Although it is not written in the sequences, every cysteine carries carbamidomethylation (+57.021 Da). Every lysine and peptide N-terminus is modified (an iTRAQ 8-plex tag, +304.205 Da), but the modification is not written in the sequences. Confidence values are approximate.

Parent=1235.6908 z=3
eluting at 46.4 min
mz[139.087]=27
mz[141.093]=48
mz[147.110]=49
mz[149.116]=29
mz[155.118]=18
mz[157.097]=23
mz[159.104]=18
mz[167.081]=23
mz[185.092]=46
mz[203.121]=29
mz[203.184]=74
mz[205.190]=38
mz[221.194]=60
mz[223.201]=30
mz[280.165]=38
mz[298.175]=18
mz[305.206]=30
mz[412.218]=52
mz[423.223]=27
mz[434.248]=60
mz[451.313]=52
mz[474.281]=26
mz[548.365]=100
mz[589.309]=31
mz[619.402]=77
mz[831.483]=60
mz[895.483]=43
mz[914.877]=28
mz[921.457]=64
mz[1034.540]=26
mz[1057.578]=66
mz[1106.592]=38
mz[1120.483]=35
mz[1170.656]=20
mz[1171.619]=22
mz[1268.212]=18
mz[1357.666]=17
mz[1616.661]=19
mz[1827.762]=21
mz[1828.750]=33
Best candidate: EWSVDIHGEKPPVEPIILPEPDAPK
Chance of being right: 0.99
Alternatives: none close
Formula: C150[13C]21H270N39[15N]3O48
Calculated mass: 3704.0593 Da
Precursor error: -2.4 ppm
Matched intensity: 45%
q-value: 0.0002
Source protein: Sphingomyelin phosphodiesterase (C7M84_010763, A0A423T323)
Position in protein: 168-192
Neutral mass: 3704.051 Da
Order not shown by the fragments: W2-D5, G8-E9, P11-E14, P15-I17, P19-E20, P21-D22
Ion assignments: 423.223 -> internal PPVE, 434.248 -> b1, 451.313 -> y1, 548.365 -> y2, 619.402 -> y3, 831.483 -> y5, 895.483 -> b10++, 921.457 -> b5, 1034.540 -> b6, 1057.578 -> y7, 1106.592 -> b14++, 1170.656 -> y8, 1171.619 -> b7, 1268.212 -> b17++, 1357.666 -> b9

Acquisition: The origin of the sample is Penaeus vannamei. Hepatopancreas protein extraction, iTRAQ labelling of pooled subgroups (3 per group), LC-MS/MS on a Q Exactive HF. Conditions of this sample: material: hepatopancreas; treatment: white spot syndrome virus infection; time: 12 h post infection. Proteolytic enzyme: trypsin. The experiment used Q Exactive HF as its mass spectrometer.